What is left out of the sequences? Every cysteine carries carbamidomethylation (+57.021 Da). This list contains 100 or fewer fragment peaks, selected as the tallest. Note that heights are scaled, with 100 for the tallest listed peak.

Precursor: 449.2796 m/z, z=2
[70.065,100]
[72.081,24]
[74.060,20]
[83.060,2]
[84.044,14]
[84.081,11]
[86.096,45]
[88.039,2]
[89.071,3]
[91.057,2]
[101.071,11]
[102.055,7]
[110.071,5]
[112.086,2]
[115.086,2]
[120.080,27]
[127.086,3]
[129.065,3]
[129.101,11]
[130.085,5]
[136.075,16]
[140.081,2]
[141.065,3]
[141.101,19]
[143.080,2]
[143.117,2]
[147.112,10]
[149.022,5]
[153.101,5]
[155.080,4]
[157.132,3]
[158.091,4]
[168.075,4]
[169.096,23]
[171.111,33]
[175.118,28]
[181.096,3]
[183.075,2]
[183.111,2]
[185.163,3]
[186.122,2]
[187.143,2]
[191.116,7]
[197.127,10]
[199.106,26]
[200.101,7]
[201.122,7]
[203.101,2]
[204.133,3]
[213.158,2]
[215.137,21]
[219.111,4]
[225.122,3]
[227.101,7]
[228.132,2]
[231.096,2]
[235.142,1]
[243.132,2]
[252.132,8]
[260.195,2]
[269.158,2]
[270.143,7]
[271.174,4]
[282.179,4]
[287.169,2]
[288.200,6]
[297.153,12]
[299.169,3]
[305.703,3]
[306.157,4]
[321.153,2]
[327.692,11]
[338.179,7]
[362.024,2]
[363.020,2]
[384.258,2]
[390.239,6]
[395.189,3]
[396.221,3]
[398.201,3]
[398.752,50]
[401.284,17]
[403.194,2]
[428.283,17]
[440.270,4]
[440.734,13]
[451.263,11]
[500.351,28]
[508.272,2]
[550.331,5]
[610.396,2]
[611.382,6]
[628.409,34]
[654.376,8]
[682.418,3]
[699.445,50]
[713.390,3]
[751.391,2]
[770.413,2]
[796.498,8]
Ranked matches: {"TPAQVLIR": "leaning", "TPAQVLLR": "doubtful"}
Neutral mass: 896.545 Da
Assignments for the first candidate: 175.118 y1, 288.200 y2, 401.284 y3, 500.351 y4, 628.409 y5, 699.445 y6, 796.498 y7, 398.752 y7^2, 199.106 b2, 270.143 b3, 398.201 b4, 158.091 y1-NH3, 271.174 y2-NH3, 384.258 y3-NH3, 611.382 y5-NH3, 682.418 y6-NH3, 390.239 y7-NH3^2, 181.096 b2-H2O, 252.132 b3-H2O, 74.060 a1, 171.111 a2, 440.270 parent-H2O^2, 141.101 PA-CO internal, 169.096 PA internal, 185.163 VL-CO internal, 200.101 AQ internal, 213.158 VL internal, 228.132 QV internal, 297.153 PAQ internal, 299.169 AQV internal, 396.221 PAQV internal, 70.065 P immonium, 72.081 V immonium, 84.044 Q-NH3 immonium, 86.096 L/I immonium, 101.071 Q immonium, 112.086 R-NH3 immonium

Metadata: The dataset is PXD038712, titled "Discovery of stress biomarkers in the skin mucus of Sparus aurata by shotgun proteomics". The sample originates from Sparus aurata. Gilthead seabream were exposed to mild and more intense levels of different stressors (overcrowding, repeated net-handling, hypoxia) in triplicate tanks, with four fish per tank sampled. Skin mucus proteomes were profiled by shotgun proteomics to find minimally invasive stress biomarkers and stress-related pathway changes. Conditions of this sample: material: skin mucus; treatment: repeated net-handling. The proteins were cleaved with trypsin. Acquisition instrument: Q Exactive.